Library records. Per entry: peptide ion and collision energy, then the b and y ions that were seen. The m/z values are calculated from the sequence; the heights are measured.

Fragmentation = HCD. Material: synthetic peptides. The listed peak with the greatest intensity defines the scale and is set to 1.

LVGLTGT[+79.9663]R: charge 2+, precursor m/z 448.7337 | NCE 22
1. 175.119 : 0.02 = y1
2. 213.160 : 0.39 = b2
3. 270.181 : 0.08 = b3
4. 383.265 : 0.05 = b4
5. 392.192 : 0.06 = y7(2+)
6. 413.154 : 0.03 = y3
7. 484.313 : 0.01 = b5
8. 514.202 : 0.16 = y4
9. 627.286 : 0.03 = y5
10. 684.308 : 1.00 = y6
11. 783.376 : 0.07 = y7

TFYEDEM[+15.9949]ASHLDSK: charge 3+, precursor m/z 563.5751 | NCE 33
1. 147.113 : 0.17 = y1
2. 234.145 : 1.00 = y2
3. 249.123 : 0.64 = b2
4. 300.161 : 0.02 = y5(2+)
5. 349.172 : 0.28 = y3
6. 412.187 : 0.04 = b3
7. 452.713 : 0.04 = y8(2+)
8. 462.256 : 0.19 = y4
9. 517.235 : 0.08 = y9(2+)
10. 574.748 : 0.32 = y10(2+)
11. 599.315 : 0.23 = y5
12. 639.269 : 0.24 = y11(2+)
13. 670.777 : 0.03 = b11(2+)
14. 686.347 : 0.27 = y6
15. 720.801 : 0.52 = y12(2+)
16. 757.384 : 0.29 = y7
17. 794.335 : 0.04 = y13(2+)
18. 904.419 : 0.13 = y8
19. 1033.462 : 0.09 = y9
20. 1148.489 : 0.24 = y10
21. 1277.531 : 0.06 = y11

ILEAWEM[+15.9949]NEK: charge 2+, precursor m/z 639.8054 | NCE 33
1. 147.113 : 0.14 = y1
2. 227.175 : 1.00 = b2
3. 276.155 : 0.07 = y2
4. 356.218 : 0.25 = b3
5. 390.198 : 0.34 = y3
6. 426.681 : 0.07 = y6(2+)
7. 427.255 : 0.06 = b4
8. 537.234 : 0.46 = y4
9. 666.276 : 0.65 = y5
10. 852.356 : 0.61 = y6
11. 923.393 : 0.65 = y7
12. 1052.435 : 0.74 = y8
13. 1165.519 : 0.19 = y9

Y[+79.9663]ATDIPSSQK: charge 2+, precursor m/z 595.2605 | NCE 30
1. 147.113 : 0.03 = y1
2. 275.171 : 0.02 = y2
3. 315.074 : 0.20 = b2
4. 362.203 : 0.05 = y3
5. 416.122 : 0.11 = b3
6. 449.235 : 0.05 = y4
7. 531.149 : 0.12 = b4
8. 546.288 : 1.00 = y5
9. 644.233 : 0.04 = b5
10. 659.372 : 0.15 = y6
11. 774.399 : 0.16 = y7
12. 875.447 : 0.21 = y8
13. 946.484 : 0.03 = y9

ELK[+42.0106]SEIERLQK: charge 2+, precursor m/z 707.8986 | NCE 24
1. 147.113 : 0.26 = y1
2. 243.134 : 0.07 = b2
3. 275.171 : 0.13 = y2
4. 388.255 : 0.11 = y3
5. 413.239 : 0.46 = b3
6. 500.271 : 0.03 = b4
7. 501.783 : 0.02 = y8(2+)
8. 514.275 : 0.04 = b8(2+)
9. 544.357 : 0.26 = y4
10. 570.817 : 0.06 = b9(2+)
11. 586.835 : 1.00 = y9(2+)
12. 629.314 : 0.09 = b5
13. 634.846 : 0.15 = b10(2+)
14. 643.377 : 0.28 = y10(2+)
15. 673.399 : 0.22 = y5
16. 742.398 : 0.03 = b6
17. 786.483 : 0.29 = y6
18. 871.441 : 0.04 = b7
19. 915.526 : 0.30 = y7
20. 1002.558 : 0.99 = y8
21. 1027.542 : 0.10 = b8
22. 1140.626 : 0.25 = b9
23. 1172.663 : 0.20 = y9
24. 1268.684 : 0.31 = b10

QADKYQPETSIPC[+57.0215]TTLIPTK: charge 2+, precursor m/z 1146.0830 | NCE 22
1. 345.213 : 1.00 = y3
2. 734.347 : 0.67 = b6
3. 1030.560 : 0.67 = y9
4. 1261.606 : 0.33 = b11
5. 1557.819 : 0.67 = y14
6. 1946.953 : 0.33 = b17

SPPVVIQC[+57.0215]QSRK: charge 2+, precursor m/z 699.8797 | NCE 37
1. 147.113 : 0.05 = y1
2. 185.092 : 0.34 = b2
3. 282.145 : 0.21 = b3
4. 381.213 : 0.16 = b4
5. 390.246 : 0.03 = y3
6. 480.282 : 0.10 = b5
7. 509.777 : 0.03 = y8(2+)
8. 518.305 : 0.03 = y4
9. 607.837 : 0.11 = y10(2+)
10. 656.364 : 0.25 = y11(2+)
11. 678.335 : 0.16 = y5
12. 806.394 : 0.26 = y6
13. 919.478 : 0.49 = y7
14. 1018.546 : 0.38 = y8
15. 1117.615 : 0.18 = y9
16. 1214.667 : 1.00 = y10

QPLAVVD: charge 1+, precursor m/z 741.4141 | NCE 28
1. 226.119 : 0.15 = b2
2. 233.113 : 0.19 = y2
3. 332.182 : 0.11 = y3
4. 339.203 : 0.67 = b3
5. 410.240 : 0.56 = b4
6. 509.308 : 1.00 = b5
7. 608.377 : 0.52 = b6
8. 613.356 : 0.11 = y6